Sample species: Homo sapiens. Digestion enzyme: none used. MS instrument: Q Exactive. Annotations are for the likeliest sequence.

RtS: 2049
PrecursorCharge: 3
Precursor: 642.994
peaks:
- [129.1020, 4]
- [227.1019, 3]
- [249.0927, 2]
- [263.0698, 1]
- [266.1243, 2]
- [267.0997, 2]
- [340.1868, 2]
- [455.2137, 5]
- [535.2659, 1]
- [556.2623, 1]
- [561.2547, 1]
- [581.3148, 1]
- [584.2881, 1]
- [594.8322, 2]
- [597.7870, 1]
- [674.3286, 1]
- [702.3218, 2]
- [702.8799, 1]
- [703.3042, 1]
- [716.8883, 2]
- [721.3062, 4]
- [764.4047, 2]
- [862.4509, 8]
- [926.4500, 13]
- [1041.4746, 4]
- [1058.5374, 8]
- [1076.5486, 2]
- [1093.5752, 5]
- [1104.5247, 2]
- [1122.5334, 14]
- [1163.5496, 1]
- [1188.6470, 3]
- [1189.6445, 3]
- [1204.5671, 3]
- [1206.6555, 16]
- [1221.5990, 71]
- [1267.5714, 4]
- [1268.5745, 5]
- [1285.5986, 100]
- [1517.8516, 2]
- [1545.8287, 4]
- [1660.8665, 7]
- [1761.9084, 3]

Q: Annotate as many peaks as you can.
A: 249.0927 [y2-H2O] | 266.1243 [b2] | 267.0997 [y2] | 340.1868 [int. IPE] | 455.2137 [int. PELD] | 594.8322 [b10-H2O++] | 703.3042 [y6-H2O] | 716.8883 [b12++] | 721.3062 [y6] | 764.4047 [b6] | 1093.5752 [b9] | 1163.5496 [y10] | 1188.6470 [b10-H2O] | 1189.6445 [b10-NH3] | 1206.6555 [b10] | 1545.8287 [b13] | 1660.8665 [b14]

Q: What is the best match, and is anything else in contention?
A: HQKQLESNKIPELDM(ox)T
Est. probability: 0.99